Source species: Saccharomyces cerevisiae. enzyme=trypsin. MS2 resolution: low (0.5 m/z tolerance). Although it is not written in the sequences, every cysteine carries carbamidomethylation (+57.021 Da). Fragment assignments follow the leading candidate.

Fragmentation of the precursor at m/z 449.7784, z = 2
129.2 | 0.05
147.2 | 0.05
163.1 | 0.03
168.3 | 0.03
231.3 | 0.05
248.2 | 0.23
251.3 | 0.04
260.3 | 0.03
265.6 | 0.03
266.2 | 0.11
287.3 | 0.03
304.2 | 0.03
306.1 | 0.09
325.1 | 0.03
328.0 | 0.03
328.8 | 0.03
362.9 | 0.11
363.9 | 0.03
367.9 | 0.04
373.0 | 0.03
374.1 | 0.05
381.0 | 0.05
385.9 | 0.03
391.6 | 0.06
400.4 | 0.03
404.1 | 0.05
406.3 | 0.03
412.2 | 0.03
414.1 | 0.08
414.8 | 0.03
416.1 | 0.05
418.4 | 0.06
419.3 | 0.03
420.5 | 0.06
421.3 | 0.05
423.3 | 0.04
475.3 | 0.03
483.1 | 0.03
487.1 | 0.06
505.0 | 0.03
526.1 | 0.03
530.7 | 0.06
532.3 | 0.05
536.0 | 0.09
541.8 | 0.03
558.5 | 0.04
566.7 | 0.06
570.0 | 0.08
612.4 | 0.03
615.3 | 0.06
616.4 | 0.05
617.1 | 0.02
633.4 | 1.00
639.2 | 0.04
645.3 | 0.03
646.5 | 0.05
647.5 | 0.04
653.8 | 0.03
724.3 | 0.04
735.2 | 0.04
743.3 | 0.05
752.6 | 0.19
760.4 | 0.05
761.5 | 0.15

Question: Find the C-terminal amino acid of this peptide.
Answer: K, that is, lysine.

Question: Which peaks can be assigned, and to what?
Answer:
147.2 → y1
260.3 → y2
423.3 → y3
633.4 → y5
761.5 → y6
266.2 → b2
752.6 → b6
129.2 → y1-H2O
406.3 → y3-NH3
248.2 → b2-H2O

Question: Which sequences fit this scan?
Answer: HKPIYLK
ID confidence: firm

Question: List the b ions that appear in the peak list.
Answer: b2 and b6.

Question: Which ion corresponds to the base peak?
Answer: m/z 633.4 is due to y5, that is, the last 5 residues (PIYLK), charge 1+.